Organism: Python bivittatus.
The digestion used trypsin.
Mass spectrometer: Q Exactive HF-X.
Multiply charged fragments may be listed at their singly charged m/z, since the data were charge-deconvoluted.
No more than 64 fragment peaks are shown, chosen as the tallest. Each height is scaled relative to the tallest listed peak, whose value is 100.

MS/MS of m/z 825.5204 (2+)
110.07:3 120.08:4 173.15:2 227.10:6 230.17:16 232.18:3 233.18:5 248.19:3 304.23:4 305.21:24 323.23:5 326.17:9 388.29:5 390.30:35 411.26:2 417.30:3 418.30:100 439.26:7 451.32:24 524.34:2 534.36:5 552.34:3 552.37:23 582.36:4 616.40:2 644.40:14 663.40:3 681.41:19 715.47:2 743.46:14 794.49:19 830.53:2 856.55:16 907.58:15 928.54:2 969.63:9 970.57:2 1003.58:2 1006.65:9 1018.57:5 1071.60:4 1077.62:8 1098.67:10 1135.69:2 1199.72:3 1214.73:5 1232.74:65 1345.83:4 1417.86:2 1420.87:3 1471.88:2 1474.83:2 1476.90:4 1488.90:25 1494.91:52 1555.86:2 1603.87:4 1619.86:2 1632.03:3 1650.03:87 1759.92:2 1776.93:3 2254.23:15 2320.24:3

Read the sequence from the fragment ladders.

The neutral mass of the precursor (m/z 825.5204, 2+) is 1649.026 Da.

y series, C-terminal end first, starting from the mass of water plus a proton (19.018):
y1 451.32: +432.30 = K(+304.21)
y2 552.37: +101.05 = T
y3 681.41: +129.04 = E
y4 794.49: +113.08 = L/I
y5 907.58: +113.09 = L/I
y6 1006.65: +99.07 = V
y7 1135.69: +129.04 = E
y8 1232.74: +97.05 = P
Going from the last y ion to the whole peptide (MH+): 417.29 = L/I with the terminal +304.21

The b series goes from the N-terminus, and its starting value is a proton (1.007):
b1 418.30: +417.29 = L/I with the terminal +304.21
b3 644.40: +226.10 = maybe E + P; order not shown
b4 743.46: +99.06 = V
b5 856.55: +113.09 = L/I
b6 969.63: +113.08 = L/I
b7 1098.67: +129.04 = E
b8 1199.72: +101.05 = T
Between the last b ion and the whole peptide (MH+ - H2O): 432.30 = K(+304.21)

The peptide comes out as [+304.2071]-LPEVLLETK[+304.2071], calculated mass 1649.026 Da. The steps do not tell L from I, so the letters chosen there are not shown by the ladders.

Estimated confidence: very high
Peak annotations: int PE = 227.10, cleaved tag = 305.21, int PEV = 326.17, a1 = 390.30, b1 = 418.30, int PEVL = 439.26, y1 = 451.32, y2-H2O = 534.36, int PEVLL = 552.34, y2 = 552.37, a3 = 616.40, b3 = 644.40, y3-H2O = 663.40, y3 = 681.41, a4 = 715.47, b4 = 743.46, y4 = 794.49, b5 = 856.55, y5 = 907.58, b6 = 969.63, y6 = 1006.65, b7 = 1098.67, y7 = 1135.69, b8 = 1199.72, y8-H2O = 1214.73, y8 = 1232.74, parent = 1650.03